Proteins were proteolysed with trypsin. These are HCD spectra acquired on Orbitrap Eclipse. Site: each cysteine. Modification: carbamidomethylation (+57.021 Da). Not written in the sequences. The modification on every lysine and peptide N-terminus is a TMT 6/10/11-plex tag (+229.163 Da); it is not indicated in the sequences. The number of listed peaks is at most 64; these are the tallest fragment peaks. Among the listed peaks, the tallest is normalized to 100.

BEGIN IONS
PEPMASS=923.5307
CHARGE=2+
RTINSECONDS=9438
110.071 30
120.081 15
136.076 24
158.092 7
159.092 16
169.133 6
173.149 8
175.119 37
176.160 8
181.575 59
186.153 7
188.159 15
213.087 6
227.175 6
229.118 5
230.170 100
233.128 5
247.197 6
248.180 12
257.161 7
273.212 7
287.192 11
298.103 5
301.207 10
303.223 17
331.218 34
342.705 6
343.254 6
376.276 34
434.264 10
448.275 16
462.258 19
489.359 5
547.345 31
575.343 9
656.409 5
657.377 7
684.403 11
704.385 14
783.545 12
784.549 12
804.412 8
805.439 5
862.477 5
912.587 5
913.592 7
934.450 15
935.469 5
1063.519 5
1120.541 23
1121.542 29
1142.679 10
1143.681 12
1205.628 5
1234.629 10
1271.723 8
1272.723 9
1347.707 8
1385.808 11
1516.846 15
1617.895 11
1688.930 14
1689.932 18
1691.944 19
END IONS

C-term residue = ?
Arginine, i.e. R.

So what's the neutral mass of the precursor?
The expression (m/z − 1.00728) × 2 evaluates to 1845.047 Da.

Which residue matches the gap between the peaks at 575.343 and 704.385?
The gap equals 129.042 and corresponds to glutamate (E), which has a residue mass of 129.043.

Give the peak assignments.
175.119 is y1 +R | 783.545 is y7 | 912.587 is y8 +E | 1142.679 is y10 +TE | 1271.723 is y11 +E | 331.218 is b1 +T | 462.258 is b2 +M | 575.343 is b3 +L | 704.385 is b4 +E | 805.439 is b5 +T | 1063.519 is b7 +EE | 1120.541 is b8 +G | 158.092 is y1-17 | 257.161 is y2-17 | 303.223 is a1 | 434.264 is a2 | 547.345 is a3 | 230.170 is cleaved tag | 784.549 is y7 13C | 1121.542 is b8 13C | 1143.681 is y10 13C | 1272.723 is y11 13C

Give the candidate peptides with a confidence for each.
TMLETEEGILLLVR (confidence 99%)

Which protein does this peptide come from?
Protein diaphanous homolog 1 (Diaph1, O08808), residues 224 to 237.

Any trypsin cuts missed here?
Count: 0.

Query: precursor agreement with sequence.
The m/z calculates to 923.5315, so the error is -0.9 ppm.

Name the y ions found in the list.
y1, y7, y8, y10 and y11.